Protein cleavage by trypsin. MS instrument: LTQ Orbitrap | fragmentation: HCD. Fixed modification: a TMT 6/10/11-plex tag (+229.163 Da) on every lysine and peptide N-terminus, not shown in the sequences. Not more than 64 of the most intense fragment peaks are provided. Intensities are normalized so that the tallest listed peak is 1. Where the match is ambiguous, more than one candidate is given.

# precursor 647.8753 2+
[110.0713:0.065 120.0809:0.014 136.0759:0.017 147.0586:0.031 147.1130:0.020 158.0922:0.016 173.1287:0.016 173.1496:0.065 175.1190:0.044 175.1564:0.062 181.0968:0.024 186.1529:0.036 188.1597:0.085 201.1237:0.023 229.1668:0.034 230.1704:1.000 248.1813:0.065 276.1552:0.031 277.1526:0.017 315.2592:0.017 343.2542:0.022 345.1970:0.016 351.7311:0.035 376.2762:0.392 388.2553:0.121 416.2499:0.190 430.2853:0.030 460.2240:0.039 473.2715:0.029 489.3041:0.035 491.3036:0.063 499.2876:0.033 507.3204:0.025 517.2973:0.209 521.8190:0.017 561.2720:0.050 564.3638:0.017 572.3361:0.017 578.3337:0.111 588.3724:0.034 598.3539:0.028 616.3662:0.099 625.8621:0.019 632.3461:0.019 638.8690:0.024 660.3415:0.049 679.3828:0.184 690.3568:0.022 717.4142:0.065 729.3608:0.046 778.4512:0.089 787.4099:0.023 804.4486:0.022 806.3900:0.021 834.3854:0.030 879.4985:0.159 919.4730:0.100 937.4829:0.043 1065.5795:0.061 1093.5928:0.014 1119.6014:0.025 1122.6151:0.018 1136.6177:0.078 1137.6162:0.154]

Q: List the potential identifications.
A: WTVTSDK (confidence 99%)

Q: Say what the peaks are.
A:
  173.13 int TV-CO
  201.12 int TV
  230.17 whole tag
  376.28 y1
  388.26 a1
  416.25 b1
  489.30 a2
  491.30 y2
  499.29 b2-H2O
  517.30 b2
  578.33 y3
  588.37 a3
  598.35 b3-H2O
  616.37 b3
  638.87 prec-H2O²⁺
  679.38 y4
  717.41 b4
  778.45 y5
  804.45 b5
  879.50 y6
  919.47 b6

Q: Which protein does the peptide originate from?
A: Complex I intermediate-associated protein 30, mitochondrial (NDUFAF1, Q9Y375), residues 136 to 142.

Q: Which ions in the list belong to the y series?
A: y1, y2, y3, y4, y5 and y6.